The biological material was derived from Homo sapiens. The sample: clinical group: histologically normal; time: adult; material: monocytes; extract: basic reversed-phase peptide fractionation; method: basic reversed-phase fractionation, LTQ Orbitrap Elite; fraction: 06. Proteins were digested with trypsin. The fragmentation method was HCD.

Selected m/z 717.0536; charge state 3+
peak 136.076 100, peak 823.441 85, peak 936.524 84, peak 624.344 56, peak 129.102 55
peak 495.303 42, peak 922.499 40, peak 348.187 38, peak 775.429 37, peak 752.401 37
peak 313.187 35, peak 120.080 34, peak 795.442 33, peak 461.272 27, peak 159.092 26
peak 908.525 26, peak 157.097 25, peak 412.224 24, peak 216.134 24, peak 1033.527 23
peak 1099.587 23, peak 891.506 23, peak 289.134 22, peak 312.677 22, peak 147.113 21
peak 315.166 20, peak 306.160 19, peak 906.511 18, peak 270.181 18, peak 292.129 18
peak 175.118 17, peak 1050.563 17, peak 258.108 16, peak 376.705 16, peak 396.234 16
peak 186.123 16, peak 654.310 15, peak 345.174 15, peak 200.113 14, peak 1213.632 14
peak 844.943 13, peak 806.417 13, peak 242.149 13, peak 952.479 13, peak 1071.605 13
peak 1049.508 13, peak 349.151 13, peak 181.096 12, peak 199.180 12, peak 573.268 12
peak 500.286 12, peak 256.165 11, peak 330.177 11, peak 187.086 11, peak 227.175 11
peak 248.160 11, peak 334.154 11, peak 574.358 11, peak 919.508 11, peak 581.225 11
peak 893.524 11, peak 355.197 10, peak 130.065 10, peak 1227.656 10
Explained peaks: 147.11 y1 +K | 348.19 y3 +NS | 461.27 y4 +L | 574.36 y5 +L | 775.43 y7 +SN | 922.50 y8 +F | 1050.56 y9 +Q | 1213.63 y10 +Y | 200.11 b1 +[Carbamyl]-R | 396.23 b3 +PV | 495.30 b4 +V | 624.34 b5 +E | 312.68 b5^2+ | 752.40 b6 +Q | 376.71 b6^2+ | 823.44 b7 +A | 412.22 b7^2+ | 936.52 b8 +L | 1099.59 b9 +Y | 1227.66 b10 +Q | 844.94 b14^2+ | 129.10 y1-H2O | 216.13 y2-H2O | 330.18 y3-H2O | 1033.53 y9-NH3 | 806.42 b7-NH3 | 919.51 b8-NH3 | 795.44 a7 | 908.53 a8 | 199.18 int LL-CO | 227.18 int LL | 258.11 int EQ | 292.13 int YQ | 313.19 int QAL | 315.17 int SNL | 349.15 int FSN | 120.08 immonium F | 136.08 immonium Y
First choice: [Carbamyl]-RPVVEQALYQFSNLLNSK (almost certain)
Chemical formula: C96H153N27O29
Calculated mass: 2148.1328 Da
Precursor mass error: +2.9 ppm
Explained intensity: 74%
Taxon: Homo sapiens
Neutral mass: 2148.139 Da
Residues the ladder does not order: P2-V3, S12-N13, N16-S17